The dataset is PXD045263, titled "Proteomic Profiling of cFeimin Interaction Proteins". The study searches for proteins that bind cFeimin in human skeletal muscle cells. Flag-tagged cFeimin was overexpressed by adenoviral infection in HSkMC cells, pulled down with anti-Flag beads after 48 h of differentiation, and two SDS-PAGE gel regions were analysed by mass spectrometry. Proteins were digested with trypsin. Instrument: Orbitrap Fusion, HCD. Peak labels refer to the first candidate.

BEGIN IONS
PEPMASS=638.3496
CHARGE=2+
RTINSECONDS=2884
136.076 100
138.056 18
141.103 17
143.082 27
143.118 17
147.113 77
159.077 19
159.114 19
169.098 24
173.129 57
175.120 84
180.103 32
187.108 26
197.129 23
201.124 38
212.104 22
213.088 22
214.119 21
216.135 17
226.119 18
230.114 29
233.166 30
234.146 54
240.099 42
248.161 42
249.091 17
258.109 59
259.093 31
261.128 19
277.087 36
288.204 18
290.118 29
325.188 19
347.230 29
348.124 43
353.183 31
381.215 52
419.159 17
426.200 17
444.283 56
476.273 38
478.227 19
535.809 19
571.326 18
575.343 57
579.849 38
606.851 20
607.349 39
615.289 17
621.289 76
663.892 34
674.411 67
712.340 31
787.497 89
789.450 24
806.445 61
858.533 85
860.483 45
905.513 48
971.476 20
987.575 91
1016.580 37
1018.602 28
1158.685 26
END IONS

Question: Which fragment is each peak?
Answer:
147.113: y1 +K
347.230: y3 +SL
444.283: y4 +P
607.349: y5 +Y
806.445: y7 +AQ
905.513: y8 +V
1018.602: y9 +I
258.109: b2 +EQ
240.099: b2-H2O
353.183: b3-H2O
230.114: a2
136.076: imm(Y)

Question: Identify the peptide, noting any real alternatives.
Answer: EQIVAQYPSLK
Estimated confidence: confident